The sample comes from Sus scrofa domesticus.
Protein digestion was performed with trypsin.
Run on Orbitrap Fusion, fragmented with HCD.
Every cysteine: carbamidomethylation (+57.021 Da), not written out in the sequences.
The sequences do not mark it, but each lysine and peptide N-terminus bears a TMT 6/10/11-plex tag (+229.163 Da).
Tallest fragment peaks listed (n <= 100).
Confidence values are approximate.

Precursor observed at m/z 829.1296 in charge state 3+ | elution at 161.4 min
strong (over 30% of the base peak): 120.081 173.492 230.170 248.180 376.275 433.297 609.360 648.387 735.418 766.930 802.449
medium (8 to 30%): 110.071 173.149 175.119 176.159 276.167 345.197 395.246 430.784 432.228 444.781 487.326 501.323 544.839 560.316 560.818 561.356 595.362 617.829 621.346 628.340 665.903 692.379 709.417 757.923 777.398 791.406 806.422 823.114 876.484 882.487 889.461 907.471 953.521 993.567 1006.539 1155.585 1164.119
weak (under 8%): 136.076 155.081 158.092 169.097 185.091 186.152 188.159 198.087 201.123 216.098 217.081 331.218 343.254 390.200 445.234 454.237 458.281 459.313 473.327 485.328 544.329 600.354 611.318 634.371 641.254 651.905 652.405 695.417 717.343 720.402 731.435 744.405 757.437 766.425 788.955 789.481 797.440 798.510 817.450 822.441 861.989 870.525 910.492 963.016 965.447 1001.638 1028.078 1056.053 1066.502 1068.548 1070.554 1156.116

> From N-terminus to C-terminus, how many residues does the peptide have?
It has 17 residues.

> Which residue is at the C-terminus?
Lysine (K).

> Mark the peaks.
y1 = 376.275 | y2 = 433.297 | y3 = 561.356 | y4 = 648.387 | y5 = 735.418 | y6 = 882.487 | y7 = 953.521 | y8 = 1068.548 | y9 = 1155.585 | b2 = 432.228 | b3 = 789.481 | b3^2 = 395.246 | b4^2 = 444.781 | b5 = 1001.638 | b5^2 = 501.323 | b6^2 = 544.839 | b7^2 = 609.360 | b8^2 = 665.903 | b9^2 = 709.417 | b10^2 = 766.930 | b11^2 = 802.449 | b14^2 = 963.016 | y3-17 = 544.329 | b7-18^2 = 600.354 | b10-18^2 = 757.923 | b13-18^2 = 910.492 | int SQ-18 = 198.087 | int IS = 201.123 | int SQ = 216.098 | int SE = 217.081 | imm(F) = 120.081 | cleaved tag = 230.170

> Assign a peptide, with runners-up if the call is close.
SDKVISELSDAFSSQGK
ID confidence: 99%
Runners-up: none

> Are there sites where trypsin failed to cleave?
The count is 1, after K3.

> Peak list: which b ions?
b2, b3, b4, b5, b6, b7, b8, b9, b10, b11 and b14.